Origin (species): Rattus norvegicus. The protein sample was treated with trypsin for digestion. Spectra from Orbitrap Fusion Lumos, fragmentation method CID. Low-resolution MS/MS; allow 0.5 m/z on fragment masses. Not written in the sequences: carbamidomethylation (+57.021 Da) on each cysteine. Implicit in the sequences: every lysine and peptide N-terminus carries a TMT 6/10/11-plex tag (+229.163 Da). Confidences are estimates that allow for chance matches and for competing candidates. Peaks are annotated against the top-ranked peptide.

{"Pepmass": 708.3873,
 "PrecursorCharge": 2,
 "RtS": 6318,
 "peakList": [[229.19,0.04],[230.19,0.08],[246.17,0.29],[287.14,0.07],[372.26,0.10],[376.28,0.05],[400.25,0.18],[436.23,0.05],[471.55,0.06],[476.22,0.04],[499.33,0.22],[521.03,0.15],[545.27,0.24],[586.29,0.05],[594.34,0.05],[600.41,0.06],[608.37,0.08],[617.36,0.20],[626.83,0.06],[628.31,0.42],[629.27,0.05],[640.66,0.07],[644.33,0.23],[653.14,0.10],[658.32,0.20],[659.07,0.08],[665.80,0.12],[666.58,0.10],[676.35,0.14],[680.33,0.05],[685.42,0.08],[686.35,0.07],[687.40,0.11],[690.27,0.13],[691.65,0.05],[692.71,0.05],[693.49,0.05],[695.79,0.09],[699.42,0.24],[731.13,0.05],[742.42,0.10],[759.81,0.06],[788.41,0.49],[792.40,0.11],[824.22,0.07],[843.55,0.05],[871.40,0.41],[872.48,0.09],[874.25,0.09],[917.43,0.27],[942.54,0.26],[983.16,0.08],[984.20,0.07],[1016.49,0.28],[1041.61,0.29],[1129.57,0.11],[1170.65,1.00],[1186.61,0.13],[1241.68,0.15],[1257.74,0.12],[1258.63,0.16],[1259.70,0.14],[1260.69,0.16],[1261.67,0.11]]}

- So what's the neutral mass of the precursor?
  In daltons, 1414.760, from (m/z − 1.00728) × 2.

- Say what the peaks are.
  246.17 is y2, 545.27 is y5, 788.41 is y8, 917.43 is y9, 1016.49 is y10, 1129.57 is y11, 287.14 is b1, 400.25 is b2, 499.33 is b3, 628.31 is b4, 685.42 is b5, 742.42 is b6, 871.40 is b7, 942.54 is b8, 1041.61 is b9, 1170.65 is b10, 1241.68 is b11, 229.19 is y2-NH3, 372.26 is a2, 600.41 is a4, 843.55 is a7, 699.42 is parent-H2O++, 629.27 is b4 M+1, 872.48 is b7 M+1

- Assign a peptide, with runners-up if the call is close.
  GLVEGGEAVEAR [secure]

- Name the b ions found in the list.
  b1, b2, b3, b4, b5, b6, b7, b8, b9, b10 and b11.

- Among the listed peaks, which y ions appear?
  y2, y5, y8, y9, y10 and y11.

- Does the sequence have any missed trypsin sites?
  Missed cleavages: none.

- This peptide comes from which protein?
  Cingulin (Cgn, A0ABK0LBY8), residues 761 to 772; it is shared, with other genes numbering 1.